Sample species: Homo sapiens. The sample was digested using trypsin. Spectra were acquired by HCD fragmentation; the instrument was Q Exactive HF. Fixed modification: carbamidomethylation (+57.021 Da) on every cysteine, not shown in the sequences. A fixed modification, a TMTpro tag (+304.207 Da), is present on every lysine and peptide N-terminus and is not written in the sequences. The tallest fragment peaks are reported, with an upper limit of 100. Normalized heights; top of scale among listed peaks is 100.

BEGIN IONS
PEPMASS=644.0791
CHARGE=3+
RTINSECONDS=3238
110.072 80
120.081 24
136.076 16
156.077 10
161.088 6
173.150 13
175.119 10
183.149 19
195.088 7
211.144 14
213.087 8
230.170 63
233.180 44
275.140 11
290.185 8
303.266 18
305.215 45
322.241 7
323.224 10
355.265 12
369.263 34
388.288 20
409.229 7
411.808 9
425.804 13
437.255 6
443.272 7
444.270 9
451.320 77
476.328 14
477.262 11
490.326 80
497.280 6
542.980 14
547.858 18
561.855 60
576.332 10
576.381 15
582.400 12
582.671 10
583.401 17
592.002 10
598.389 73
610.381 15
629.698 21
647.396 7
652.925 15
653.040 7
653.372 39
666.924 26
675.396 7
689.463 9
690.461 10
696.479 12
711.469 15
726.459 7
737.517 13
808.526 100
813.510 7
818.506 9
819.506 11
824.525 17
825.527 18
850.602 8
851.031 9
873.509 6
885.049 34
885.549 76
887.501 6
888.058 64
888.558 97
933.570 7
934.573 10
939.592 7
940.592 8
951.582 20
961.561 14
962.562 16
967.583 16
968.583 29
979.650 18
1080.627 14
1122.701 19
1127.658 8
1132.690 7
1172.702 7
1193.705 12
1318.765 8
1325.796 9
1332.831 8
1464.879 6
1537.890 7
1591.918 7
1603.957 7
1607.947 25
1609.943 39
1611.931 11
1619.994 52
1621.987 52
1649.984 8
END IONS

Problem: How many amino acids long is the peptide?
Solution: 8 residues in total.

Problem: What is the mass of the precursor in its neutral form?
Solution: Neutral mass: 1929.215 Da; formula: (m/z − 1.00728) × 3.

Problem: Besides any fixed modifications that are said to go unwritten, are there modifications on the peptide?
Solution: Yes. Modification list: methylation on E4.

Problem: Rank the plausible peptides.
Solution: KIEE(+14.02)PLFK
Conf.: probable

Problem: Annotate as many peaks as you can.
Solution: y4 = 808.526; b3^2 = 490.326; y1 = 451.320; y2 = 598.389; b4^2 = 561.855; cleaved tag = 305.215; b1^2 = 369.263; b6^2 = 666.924; imm F = 120.081; y5 = 951.582; b4 = 1122.701; b3 = 979.650; y3 = 711.469; b5^2 = 610.381; y6 = 1080.627; b2^2 = 425.804; b1 = 737.517; y7 = 1193.705; b2 = 850.602; b6 = 1332.831; y5-H2O = 933.570

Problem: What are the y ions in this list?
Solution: y1, y2, y3, y4, y5, y6 and y7.

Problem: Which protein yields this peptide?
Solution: Serine/threonine-protein phosphatase 2A 56 kDa regulatory subunit alpha isoform (PPP2R5A, Q15172), residues 347 to 354.